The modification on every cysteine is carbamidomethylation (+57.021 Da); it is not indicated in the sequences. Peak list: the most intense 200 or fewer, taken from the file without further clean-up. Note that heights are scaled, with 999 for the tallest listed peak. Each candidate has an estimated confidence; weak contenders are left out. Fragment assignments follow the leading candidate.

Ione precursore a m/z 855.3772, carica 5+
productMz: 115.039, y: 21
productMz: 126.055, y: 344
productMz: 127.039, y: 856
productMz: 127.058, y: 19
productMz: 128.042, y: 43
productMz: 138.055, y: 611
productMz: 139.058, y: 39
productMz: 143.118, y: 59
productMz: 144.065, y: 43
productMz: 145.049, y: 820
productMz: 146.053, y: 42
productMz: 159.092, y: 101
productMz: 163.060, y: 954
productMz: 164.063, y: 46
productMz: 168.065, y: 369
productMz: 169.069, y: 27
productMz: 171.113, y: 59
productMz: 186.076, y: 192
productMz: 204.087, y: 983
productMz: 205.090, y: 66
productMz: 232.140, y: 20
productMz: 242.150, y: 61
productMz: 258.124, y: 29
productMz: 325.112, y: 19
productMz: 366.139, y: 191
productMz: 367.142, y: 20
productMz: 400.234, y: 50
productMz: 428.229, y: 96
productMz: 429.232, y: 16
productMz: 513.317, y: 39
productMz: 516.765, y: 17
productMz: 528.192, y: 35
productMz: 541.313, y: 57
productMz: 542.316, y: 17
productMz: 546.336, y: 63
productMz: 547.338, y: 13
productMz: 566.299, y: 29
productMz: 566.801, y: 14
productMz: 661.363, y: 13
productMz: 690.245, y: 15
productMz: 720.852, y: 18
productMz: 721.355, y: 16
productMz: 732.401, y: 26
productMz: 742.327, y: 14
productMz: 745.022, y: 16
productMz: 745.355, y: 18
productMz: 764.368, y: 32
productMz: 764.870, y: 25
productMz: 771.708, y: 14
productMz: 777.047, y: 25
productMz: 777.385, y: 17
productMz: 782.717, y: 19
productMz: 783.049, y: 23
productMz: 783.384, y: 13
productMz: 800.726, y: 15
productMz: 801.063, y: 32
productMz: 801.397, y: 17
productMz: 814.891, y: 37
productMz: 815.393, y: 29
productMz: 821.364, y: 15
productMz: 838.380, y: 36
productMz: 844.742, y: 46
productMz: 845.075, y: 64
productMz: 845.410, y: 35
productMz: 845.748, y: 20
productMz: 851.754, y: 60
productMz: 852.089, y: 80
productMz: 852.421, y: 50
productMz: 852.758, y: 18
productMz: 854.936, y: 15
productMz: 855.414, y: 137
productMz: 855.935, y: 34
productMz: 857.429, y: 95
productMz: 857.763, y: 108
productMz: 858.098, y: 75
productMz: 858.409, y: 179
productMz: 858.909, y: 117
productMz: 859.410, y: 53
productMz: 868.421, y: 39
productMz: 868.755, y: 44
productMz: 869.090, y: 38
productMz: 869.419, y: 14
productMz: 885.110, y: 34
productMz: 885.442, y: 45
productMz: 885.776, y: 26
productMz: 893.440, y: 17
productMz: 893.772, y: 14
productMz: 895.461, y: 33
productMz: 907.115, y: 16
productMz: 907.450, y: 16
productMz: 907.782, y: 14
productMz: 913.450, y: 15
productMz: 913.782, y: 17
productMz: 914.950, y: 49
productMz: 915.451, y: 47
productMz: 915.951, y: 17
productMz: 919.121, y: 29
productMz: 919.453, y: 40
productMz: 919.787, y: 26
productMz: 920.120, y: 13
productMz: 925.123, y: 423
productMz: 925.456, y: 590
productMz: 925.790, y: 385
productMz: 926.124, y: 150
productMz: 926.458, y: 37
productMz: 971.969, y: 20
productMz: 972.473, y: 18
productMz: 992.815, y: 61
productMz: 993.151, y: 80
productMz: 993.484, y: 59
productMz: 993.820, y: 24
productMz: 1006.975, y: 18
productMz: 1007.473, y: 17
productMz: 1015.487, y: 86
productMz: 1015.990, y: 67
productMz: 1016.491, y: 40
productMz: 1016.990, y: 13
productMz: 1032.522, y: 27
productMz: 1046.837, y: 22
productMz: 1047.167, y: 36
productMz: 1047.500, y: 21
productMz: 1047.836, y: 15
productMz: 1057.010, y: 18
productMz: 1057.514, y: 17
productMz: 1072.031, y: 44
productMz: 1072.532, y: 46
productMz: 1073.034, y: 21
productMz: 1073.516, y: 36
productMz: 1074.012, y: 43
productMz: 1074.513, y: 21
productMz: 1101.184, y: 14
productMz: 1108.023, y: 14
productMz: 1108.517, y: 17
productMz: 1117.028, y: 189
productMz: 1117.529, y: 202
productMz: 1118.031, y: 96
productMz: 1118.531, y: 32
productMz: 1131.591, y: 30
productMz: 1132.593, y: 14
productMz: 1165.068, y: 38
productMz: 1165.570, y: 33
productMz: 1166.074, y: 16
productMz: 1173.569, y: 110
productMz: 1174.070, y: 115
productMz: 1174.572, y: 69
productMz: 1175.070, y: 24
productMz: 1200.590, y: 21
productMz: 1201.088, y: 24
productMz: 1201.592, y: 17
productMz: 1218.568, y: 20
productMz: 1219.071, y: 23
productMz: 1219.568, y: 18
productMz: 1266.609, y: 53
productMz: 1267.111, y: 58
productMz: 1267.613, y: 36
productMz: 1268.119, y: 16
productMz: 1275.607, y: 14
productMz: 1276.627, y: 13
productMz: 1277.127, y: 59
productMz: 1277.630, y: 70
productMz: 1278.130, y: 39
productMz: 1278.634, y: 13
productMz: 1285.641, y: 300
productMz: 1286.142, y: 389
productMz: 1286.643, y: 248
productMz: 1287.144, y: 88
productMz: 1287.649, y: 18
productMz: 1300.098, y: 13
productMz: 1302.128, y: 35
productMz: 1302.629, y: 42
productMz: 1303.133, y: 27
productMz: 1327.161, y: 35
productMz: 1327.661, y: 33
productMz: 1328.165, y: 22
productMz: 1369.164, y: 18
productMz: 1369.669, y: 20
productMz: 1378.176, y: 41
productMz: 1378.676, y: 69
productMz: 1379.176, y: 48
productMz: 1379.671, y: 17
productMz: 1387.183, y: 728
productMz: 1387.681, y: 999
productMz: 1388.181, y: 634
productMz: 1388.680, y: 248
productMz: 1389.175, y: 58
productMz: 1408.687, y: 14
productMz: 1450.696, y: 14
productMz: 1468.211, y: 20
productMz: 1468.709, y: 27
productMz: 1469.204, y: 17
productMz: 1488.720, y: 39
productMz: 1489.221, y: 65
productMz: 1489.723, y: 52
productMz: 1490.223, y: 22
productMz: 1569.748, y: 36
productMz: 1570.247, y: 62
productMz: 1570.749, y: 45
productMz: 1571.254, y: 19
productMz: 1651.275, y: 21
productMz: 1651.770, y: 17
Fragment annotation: no ion series assigned
Ranking: no confident match

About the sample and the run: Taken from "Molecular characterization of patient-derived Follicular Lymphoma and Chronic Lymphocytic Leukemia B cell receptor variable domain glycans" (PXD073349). The sample analysed here came from Homo sapiens. Recorded for this sample: material: B cell receptor immunoglobulin (gel band); isotype: IgM. Peptides were generated by digestion with trypsin. Tandem mass spectra were obtained on Orbitrap Exploris 480.